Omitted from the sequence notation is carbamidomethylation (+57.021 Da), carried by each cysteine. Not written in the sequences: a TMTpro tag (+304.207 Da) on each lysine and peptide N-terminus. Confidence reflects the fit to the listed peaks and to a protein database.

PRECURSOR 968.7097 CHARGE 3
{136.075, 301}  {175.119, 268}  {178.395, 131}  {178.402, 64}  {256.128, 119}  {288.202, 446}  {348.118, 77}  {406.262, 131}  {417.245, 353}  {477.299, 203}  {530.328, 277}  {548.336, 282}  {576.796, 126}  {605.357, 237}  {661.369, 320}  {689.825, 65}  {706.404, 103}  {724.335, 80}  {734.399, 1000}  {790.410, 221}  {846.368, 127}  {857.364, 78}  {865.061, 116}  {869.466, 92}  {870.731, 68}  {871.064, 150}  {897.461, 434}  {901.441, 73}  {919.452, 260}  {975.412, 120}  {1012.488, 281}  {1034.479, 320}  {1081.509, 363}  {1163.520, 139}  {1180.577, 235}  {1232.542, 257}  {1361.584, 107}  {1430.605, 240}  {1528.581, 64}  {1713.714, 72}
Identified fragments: 734.40 [b5]; 288.20 [y2]; 897.46 [b6]; 1081.51 [b8-H3PO4]; 417.25 [y3]; 661.37 [y5]; 1034.48 [y8]; 136.08 [imm. Y]; 548.34 [b3]; 1012.49 [b7]; 530.33 [y4]; 175.12 [y1]; 919.45 [y7]; 1232.54 [y10-H3PO4]; 605.36 [b4]; 1180.58 [b9-H3PO4]; 790.41 [y6]; 477.30 [b2]; 1163.52 [y9]; 406.26 [b1]; 1361.58 [y11-H3PO4]; 706.40 [a5]; 869.47 [a6]; 901.44 [y7-H2O]; 1528.58 [y12-H3PO4]
Putative peptide: TAAGEYDS[+79.9663]VS[+79.9663]ES[+79.9663]EDEEMLEIR
Assignment confidence: confident, 99%
Modified residues: phosphorylation on S8, phosphorylation on S10 and phosphorylation on S12
Molecular formula: C104[13C]7H178N25[15N]2O55P3S
Monoisotopic mass: 2903.1071 Da
Matched intensity: 81%
Protein match: GTP-binding protein 4 (GTPBP4, Q9BZE4)
Organism: Homo sapiens
Neutral mass: 2903.107 Da
Stretches of unproven order: S8-S12

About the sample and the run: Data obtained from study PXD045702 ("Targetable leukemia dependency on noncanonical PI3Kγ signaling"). The sample was sourced from Homo sapiens. Sample details: extract: phosphopeptide enrichment (Fe-NTA). Proteolysis was carried out with trypsin. The spectra come from Orbitrap Fusion Lumos, and fragmentation was by HCD.